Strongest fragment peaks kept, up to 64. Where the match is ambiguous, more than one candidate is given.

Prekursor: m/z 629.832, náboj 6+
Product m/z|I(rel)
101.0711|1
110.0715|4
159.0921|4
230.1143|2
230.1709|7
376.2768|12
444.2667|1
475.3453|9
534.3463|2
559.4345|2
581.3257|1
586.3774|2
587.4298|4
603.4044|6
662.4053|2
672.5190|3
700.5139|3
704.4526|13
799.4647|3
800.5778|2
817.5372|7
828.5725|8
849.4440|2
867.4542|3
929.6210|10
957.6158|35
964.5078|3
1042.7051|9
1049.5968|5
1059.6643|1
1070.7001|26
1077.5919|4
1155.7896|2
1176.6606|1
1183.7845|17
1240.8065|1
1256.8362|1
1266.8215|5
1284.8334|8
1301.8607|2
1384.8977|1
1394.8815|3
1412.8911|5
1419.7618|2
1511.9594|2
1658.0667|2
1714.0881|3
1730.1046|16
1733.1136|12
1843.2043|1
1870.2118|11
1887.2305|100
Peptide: [+229.1629]-VDHQTGPIVWGEPGTNGQHAFYQLIHQGTK[+229.1629]
P(correct): 90%
Mods: a TMT 6/10/11-plex tag on the N-terminus and a TMT 6/10/11-plex tag on K30; Formula: C165[13C]8H259N45[15N]2O48; Theoretical neutral mass: 3772.9480 Da; Taxon: Homo sapiens; Neutral mass: 3772.948 Da; Order not shown by the fragments: V1-D2, Q4-G6, W10-G11, E12-I25, G28-T29
Ion assignments:
| m/z | ion |
|---|---|
| 376.2768 | y1 |
| 230.1709 | cleaved tag |
| 1049.5968 | a8 |
| 159.0921 | imm. W |
| 110.0715 | imm. H |
| 1077.5919 | b8 |
| 964.5078 | b7 |
| 867.4542 | b6 |
| 799.4647 | y5 |
| 534.3463 | y3 |
| 662.4053 | y4 |
| 849.4440 | b6-H2O |
| 1419.7618 | b11 |
| 1176.6606 | b9 |
| 101.0711 | imm. Q |
| 581.3257 | b3 |
| 444.2667 | b2 |

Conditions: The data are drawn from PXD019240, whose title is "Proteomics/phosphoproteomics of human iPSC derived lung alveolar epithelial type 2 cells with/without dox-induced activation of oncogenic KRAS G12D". organism=Homo sapiens. Recorded for this sample: strain: iPSC line with NKX2-1 GFP and SFTPC tdTomato reporters; material: iPSC-derived alveolar epithelial type 2 cells; genotype: doxycycline-inducible KRAS G12D in AAVS1; extract: whole proteome; tmt mix: doxycycline vs vehicle. Protein cleavage by trypsin. The instrument used was Q Exactive HF-X. Note that fragments of known charge are reported as if singly charged.